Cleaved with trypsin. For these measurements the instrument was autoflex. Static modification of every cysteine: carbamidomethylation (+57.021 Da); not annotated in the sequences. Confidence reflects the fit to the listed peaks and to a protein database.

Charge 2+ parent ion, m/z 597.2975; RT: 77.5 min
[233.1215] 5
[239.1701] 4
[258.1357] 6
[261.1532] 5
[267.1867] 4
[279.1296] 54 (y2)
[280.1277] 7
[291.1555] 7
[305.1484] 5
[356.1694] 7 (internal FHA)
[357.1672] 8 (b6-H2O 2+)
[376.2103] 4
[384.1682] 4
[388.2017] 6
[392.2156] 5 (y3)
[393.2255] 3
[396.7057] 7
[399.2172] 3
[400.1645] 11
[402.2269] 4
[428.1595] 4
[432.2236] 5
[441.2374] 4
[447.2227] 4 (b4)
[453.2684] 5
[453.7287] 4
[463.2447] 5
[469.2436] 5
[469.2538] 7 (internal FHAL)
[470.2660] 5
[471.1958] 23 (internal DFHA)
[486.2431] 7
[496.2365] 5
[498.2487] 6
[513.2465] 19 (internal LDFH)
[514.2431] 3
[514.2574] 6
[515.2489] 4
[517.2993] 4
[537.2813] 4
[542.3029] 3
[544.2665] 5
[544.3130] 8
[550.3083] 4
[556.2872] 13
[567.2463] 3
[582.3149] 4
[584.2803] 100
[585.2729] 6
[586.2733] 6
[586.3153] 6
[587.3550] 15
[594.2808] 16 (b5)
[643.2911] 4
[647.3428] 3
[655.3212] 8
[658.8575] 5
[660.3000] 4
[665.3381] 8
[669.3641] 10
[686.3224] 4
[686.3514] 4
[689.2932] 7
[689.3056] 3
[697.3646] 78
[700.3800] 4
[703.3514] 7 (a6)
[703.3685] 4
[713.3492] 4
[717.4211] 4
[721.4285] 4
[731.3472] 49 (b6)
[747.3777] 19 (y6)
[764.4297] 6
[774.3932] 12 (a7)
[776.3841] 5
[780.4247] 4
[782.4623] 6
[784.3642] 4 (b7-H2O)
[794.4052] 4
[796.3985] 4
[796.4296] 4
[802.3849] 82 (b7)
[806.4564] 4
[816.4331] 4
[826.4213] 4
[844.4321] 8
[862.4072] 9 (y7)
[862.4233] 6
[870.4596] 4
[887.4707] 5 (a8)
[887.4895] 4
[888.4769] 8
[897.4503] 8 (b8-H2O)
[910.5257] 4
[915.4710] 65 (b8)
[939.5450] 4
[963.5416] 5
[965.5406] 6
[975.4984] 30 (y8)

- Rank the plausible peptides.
  1) AFLDFHALPY	99%

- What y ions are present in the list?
  y2, y3, y6, y7 and y8.

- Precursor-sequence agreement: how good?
  Since the calculated m/z is 597.3031, the error works out to -9.4 ppm.